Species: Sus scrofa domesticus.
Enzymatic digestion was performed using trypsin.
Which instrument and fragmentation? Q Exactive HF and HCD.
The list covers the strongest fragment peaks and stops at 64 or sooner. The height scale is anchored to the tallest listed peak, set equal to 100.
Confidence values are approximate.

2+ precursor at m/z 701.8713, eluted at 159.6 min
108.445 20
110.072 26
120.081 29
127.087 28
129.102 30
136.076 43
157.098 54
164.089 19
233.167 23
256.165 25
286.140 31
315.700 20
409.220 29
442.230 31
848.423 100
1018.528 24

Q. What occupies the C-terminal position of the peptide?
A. R, arginine.

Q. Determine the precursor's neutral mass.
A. 1401.728 Da, found by subtracting 1.00728 from the m/z and multiplying the difference by 2.

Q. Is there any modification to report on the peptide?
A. Yes, report carbamylation on the N-terminus.

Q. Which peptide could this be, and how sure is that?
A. [+43.0058]-IVEGLPINDFSR
Est. probability: 90%

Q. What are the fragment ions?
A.
  409.220 y3
  848.423 y7
  1018.528 y9
  157.098 b1
  256.165 b2
  442.230 b4
  129.102 a1
  286.140 internal VEG
  120.081 imm F

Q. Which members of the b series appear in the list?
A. b1, b2 and b4.